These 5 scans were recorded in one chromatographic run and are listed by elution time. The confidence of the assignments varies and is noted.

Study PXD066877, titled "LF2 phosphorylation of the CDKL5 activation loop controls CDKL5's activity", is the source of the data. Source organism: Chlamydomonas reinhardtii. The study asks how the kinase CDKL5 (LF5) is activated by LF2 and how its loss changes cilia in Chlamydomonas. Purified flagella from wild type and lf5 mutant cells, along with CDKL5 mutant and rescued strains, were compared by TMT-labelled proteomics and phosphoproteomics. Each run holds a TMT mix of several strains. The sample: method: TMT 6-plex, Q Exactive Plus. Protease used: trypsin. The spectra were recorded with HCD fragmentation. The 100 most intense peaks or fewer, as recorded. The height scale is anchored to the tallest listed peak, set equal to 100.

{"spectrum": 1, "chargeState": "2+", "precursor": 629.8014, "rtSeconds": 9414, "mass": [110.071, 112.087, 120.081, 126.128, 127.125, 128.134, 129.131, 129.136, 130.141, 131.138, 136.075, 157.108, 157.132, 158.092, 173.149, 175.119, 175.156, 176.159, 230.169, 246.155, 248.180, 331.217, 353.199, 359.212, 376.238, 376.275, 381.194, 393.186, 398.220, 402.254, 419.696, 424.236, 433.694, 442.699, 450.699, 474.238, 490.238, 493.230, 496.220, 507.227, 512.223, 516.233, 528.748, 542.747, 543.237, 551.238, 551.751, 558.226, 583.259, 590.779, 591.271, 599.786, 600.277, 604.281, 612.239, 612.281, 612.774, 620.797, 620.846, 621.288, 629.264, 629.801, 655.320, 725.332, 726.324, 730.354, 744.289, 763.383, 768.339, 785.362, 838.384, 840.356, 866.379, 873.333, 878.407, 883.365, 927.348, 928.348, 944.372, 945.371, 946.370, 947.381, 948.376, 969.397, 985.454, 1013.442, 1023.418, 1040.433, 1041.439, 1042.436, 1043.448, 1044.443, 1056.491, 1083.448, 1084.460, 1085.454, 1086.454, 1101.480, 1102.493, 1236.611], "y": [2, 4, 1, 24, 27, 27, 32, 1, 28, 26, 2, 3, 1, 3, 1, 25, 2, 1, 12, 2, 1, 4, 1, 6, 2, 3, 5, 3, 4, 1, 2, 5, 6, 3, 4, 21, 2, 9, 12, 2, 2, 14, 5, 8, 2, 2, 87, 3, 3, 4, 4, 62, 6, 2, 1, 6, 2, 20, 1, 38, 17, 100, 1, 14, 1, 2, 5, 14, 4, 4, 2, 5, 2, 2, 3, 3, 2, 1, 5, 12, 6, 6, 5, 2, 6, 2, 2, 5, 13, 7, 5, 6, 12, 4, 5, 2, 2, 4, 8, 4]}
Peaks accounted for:
175.119,y1 +R
246.155,y2 +A
763.383,y7
450.699,y8++ +D[+21.9819]
359.212,b1 +[+229.1629]-E
496.220,b2 +D[+21.9819]
866.379,b6
1013.442,b7 +F
157.108,y1-H2O
158.092,y1-NH3
490.238,y4-NH3
604.281,y5-NH3
883.365,y8-NH3
331.217,a1
838.384,a6
985.454,a7
620.797,prec-H2O++
621.288,prec-NH3++
629.801,prec++
112.087,imm R-NH3
120.081,imm F
230.169,intact tag
126.128,tag reporter
127.125,tag reporter
128.134,tag reporter
129.131,tag reporter
129.136,tag reporter
130.141,tag reporter
131.138,tag reporter
Call: [+229.1629]-EDAANNFAR with a sodium ion in place of a proton (+21.982 Da) (unlocalised) (0.90)
Neutral mass: 1257.588 Da

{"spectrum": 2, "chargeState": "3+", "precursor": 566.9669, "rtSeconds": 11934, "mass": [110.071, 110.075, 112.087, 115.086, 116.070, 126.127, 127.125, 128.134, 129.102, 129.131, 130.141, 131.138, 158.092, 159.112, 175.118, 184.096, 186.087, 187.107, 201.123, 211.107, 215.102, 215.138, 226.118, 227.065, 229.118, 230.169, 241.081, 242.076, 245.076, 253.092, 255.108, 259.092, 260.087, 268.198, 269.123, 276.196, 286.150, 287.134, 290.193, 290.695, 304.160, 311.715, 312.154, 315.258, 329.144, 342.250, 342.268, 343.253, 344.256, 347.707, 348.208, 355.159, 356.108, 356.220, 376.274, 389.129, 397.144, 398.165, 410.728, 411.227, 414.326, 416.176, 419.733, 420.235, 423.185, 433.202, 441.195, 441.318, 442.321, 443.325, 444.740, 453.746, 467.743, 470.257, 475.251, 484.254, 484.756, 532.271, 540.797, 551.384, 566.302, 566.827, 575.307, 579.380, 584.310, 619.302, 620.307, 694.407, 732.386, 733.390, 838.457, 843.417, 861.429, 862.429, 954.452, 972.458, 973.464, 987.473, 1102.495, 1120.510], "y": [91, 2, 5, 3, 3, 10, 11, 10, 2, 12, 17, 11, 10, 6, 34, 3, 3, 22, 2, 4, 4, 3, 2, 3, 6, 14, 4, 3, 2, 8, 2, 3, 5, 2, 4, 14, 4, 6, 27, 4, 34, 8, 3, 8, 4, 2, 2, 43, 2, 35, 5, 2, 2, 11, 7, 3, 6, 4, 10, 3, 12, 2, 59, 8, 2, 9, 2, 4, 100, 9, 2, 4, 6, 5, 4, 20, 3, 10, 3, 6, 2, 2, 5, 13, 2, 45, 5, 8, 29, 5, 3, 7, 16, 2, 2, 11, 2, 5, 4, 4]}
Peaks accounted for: none made
Call: not identified
Neutral mass: 1697.879 Da

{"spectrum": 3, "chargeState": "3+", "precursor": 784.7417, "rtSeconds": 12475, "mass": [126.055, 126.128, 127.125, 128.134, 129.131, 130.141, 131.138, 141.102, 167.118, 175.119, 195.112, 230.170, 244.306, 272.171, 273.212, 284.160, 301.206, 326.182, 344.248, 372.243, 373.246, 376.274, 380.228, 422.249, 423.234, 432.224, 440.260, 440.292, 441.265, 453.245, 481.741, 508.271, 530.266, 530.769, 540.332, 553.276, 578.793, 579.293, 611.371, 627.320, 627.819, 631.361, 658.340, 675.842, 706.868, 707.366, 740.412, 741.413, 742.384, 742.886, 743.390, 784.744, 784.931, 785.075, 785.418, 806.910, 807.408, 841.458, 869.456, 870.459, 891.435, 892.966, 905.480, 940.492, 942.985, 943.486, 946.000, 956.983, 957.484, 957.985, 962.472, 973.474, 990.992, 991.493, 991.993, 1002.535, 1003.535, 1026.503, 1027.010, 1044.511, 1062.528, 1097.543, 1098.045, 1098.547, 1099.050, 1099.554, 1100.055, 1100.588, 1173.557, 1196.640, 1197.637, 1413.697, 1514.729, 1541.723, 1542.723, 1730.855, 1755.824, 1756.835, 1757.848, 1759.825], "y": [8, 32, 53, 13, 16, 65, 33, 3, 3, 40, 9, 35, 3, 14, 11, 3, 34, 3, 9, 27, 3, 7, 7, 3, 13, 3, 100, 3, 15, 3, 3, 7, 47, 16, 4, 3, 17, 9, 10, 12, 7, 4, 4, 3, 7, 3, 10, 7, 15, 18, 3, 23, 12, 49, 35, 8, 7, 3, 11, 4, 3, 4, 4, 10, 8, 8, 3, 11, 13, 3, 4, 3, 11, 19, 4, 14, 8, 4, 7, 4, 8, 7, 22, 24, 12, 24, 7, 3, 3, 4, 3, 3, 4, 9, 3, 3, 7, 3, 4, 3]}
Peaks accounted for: none made
Call: none found
Neutral mass: 2351.203 Da

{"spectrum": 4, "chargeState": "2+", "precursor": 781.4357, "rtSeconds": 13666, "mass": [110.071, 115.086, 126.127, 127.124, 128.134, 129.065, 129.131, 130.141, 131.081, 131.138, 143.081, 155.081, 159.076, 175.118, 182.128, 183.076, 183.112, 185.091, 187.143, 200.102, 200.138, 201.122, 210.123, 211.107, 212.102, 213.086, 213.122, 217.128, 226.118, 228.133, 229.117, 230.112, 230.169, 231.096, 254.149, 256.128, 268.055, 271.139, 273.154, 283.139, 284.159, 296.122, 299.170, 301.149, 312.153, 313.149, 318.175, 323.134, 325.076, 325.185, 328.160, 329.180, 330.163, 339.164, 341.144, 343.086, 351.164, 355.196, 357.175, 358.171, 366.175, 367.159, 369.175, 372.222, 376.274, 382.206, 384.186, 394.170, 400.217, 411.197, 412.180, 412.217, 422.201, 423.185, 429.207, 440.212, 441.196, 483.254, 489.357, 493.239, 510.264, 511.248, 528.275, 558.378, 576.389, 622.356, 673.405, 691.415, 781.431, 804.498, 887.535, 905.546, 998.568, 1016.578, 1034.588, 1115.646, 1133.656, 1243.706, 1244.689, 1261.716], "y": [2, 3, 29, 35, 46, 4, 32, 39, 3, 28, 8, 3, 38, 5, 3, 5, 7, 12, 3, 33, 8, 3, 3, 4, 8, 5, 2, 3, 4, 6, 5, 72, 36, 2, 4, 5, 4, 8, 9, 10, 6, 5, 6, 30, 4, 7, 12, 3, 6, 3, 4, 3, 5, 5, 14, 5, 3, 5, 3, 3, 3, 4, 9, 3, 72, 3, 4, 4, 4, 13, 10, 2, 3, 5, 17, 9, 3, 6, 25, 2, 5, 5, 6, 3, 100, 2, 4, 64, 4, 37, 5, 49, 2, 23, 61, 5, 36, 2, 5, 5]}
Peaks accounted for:
376.274,y1 +K[+229.1629]
489.357,y2 +L
576.389,y3 +S
691.415,y4 +D
804.498,y5 +L
905.546,y6 +T
1034.588,y7 +E
1133.656,y8 +V
1261.716,y9 +Q
159.076,b2 +TG
230.112,b3 +A
301.149,b4 +A
429.207,b5 +Q
528.275,b6 +V
558.378,y3-H2O
673.405,y4-H2O
887.535,y6-H2O
1016.578,y7-H2O
1115.646,y8-H2O
1243.706,y9-H2O
1244.689,y9-NH3
622.356,y9-H2O++
212.102,b3-H2O
283.139,b4-H2O
411.197,b5-H2O
412.180,b5-NH3
510.264,b6-H2O
511.248,b6-NH3
273.154,a4
781.431,prec++
115.086,internal AA-CO
129.065,internal GA
143.081,internal AA
183.112,internal SL-H2O
200.102,internal AQ
200.138,internal QV-CO
201.122,internal SL
211.107,internal VE-H2O
213.086,internal ET-H2O
228.133,internal QV
229.117,internal VE
231.096,internal ET
271.139,internal AAQ
299.170,internal AQV
312.153,internal VET-H2O
328.160,internal GAAQ
330.163,internal VET
339.164,internal QVE-H2O
357.175,internal QVE
230.169,intact tag
126.127,tag reporter
127.124,tag reporter
128.134,tag reporter
129.131,tag reporter
130.141,tag reporter
131.138,tag reporter
Call: TGAAQVETLDSLK[+229.1629] (0.99)
Mods: a TMT 6/10/11-plex tag on K13 | Share of listed intensity explained: 85% | Bonds covered: 11 of 12 | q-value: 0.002 | From protein: Cilia- and flagella-associated protein 45 (CFAP45, A8I9E8) | Taxon: Chlamydomonas reinhardtii | Neutral mass: 1560.857 Da

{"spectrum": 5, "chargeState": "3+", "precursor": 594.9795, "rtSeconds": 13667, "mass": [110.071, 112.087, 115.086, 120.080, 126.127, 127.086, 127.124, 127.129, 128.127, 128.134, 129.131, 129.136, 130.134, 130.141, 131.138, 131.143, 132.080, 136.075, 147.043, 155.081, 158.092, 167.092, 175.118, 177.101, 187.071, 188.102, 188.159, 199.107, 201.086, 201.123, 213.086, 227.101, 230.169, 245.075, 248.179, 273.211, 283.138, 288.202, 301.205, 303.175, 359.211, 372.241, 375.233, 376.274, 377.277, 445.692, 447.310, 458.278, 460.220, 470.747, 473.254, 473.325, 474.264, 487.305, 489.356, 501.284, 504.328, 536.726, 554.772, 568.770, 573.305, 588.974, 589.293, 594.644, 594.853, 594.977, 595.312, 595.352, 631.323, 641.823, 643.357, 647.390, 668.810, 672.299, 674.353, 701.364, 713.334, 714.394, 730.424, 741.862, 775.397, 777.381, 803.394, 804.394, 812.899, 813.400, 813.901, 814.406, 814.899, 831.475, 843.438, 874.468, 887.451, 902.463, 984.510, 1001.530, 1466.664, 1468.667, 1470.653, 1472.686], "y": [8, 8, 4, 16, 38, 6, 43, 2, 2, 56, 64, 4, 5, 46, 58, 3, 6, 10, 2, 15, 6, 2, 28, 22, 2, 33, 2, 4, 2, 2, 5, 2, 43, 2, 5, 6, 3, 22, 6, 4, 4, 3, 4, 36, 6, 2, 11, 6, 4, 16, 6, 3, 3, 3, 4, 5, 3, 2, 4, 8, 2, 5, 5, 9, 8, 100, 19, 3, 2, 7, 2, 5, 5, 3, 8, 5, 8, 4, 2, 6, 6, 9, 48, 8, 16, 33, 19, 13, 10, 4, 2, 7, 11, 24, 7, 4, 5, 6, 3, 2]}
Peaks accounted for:
376.274,y1 +K[+229.1629]
447.310,y2 +A
647.390,y4 +AE
470.747,y7++ +AAE[+21.9819]
641.823,y11++
741.862,y13++ +AE
301.205,b1 +[+229.1629]-A
372.241,b2 +A
501.284,b3 +E
643.357,b5 +AA
714.394,b6 +A
843.438,b7 +E
273.211,a1
588.974,prec-H2O+++
594.977,prec+++
230.169,intact tag
126.127,tag reporter
127.124,tag reporter
127.129,tag reporter
128.127,tag reporter
128.134,tag reporter
129.131,tag reporter
129.136,tag reporter
130.134,tag reporter
130.141,tag reporter
131.138,tag reporter
131.143,tag reporter
377.277,y1 isotope
595.312,prec+++ isotope
Call: [+229.1629]-AAEAAAEAAEAEAK[+229.1629] and a sodium ion in place of a proton (+21.982 Da), position not fixed by the fragments (0.90)
From protein: Protein kinase domain-containing protein (CHLRE_03g164250v5, A0A2K3DWM0) | Taxon: Chlamydomonas reinhardtii | Neutral mass: 1781.917 Da